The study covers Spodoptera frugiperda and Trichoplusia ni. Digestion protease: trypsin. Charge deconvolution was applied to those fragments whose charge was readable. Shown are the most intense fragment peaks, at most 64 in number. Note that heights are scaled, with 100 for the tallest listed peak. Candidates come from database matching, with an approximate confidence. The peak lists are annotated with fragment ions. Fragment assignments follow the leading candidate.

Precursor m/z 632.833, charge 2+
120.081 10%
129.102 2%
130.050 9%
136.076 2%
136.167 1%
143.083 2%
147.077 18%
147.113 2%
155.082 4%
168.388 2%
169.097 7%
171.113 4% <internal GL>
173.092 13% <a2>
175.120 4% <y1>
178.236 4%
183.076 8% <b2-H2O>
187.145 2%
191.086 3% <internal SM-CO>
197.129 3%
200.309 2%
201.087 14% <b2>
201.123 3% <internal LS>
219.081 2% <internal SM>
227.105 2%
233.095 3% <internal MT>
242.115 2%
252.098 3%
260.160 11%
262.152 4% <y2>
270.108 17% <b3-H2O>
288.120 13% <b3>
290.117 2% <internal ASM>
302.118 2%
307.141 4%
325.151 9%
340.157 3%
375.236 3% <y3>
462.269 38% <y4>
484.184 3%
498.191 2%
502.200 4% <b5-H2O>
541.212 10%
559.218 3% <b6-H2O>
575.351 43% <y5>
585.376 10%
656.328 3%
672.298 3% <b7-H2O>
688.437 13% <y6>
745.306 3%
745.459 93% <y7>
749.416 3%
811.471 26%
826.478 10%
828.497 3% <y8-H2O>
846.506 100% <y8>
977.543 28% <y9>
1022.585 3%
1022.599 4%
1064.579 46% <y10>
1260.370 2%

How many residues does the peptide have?
Length: 12 residues.

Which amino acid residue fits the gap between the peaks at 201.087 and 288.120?
Observed 87.033, residue mass 87.032, matched to serine (S).

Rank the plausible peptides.
EASMTGLLSISR
Match probability: 0.99
Next best: none in contention

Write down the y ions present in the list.
y1, y2, y3, y4, y5, y6, y7, y8, y9 and y10.

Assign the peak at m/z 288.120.
The signal at m/z 288.120 is annotated b3: the first 3 residues (EAS), charge 1+.

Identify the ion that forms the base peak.
The peak at m/z 846.506 belongs to y8, i.e. the last 8 residues (TGLLSISR), charge 1+.